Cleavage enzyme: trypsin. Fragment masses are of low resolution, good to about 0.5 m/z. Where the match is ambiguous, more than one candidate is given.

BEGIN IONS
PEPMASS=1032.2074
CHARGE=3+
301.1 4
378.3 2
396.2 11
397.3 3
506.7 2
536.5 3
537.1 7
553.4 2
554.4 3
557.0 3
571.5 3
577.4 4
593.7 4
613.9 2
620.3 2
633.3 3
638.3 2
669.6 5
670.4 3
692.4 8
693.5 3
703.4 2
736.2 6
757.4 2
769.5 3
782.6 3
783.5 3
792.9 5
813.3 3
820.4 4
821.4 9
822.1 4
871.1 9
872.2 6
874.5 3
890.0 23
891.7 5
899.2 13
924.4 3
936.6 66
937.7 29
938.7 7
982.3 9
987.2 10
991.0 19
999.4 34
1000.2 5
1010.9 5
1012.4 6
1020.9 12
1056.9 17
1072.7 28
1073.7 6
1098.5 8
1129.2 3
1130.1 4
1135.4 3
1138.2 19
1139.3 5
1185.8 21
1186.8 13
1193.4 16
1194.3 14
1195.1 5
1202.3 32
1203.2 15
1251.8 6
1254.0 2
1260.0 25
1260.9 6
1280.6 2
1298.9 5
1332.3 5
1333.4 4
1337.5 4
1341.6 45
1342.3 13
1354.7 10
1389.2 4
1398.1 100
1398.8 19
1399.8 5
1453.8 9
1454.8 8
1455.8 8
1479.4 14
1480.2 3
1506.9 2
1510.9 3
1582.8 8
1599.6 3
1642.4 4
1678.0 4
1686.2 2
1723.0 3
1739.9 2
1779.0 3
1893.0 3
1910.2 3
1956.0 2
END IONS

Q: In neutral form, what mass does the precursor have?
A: Result 3093.600 Da; calc: (m/z − 1.00728) × 3.

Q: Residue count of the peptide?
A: A total of 27 residues.

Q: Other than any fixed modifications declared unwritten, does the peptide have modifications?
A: Yes, this peptide has a heavy SILAC label on K18 and a heavy SILAC label on R27.

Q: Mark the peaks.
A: 669.6 (y6); 936.6 (y9); 1072.7 (y10); 537.1 (y10^2+); 1185.8 (y11); 1298.9 (y12); 757.4 (y14^2+); 871.1 (y17^2+); 999.4 (y19^2+); 1056.9 (y20^2+); 1138.2 (y21^2+); 1202.3 (y22^2+); 1260.0 (y23^2+); 1341.6 (y24^2+); 1398.1 (y25^2+); 1479.4 (y26^2+); 301.1 (b2); 577.4 (b4); 692.4 (b5); 820.4 (b6); 1098.5 (b8); 613.9 (b9^2+); 1354.7 (b10); 1453.8 (b11); 1510.9 (b12); 899.2 (b15^2+); 1193.4 (y22-H2O^2+); 396.2 (b3-H2O); 1337.5 (b10-NH3); 890.0 (b15-H2O^2+); 821.4 (y16^2+ or y8-H2O); 397.3 (b3-H2O isotope); 693.5 (b5 isotope); 937.7 (y9 isotope); 1073.7 (y10 isotope); 1186.8 (y11 isotope); 1454.8 (b11 isotope)

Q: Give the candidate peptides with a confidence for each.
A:
- HYLYDQYDQQVGANTIIK[Label:13C(6)15N(2)]PGLQASVVR[Label:13C(6)15N(4)] [secure, 99%]

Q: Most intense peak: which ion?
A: mz=1398.1; ion=y25^2+; description=the last 25 residues (LYDQYDQQVGANTIIKPGLQASVVR), charge 2+

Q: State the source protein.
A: Phosphoribosylformylglycinamidine synthase subunit PurL (purL, A6QFS7), residues 419 to 445.

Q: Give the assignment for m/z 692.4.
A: m/z 692.4 = b5; the first 5 residues (HYLYD), charge 1+.

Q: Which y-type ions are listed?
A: y6, y9, y10, y11, y12, y14, y17, y19, y20, y21, y22, y23, y24, y25 and y26.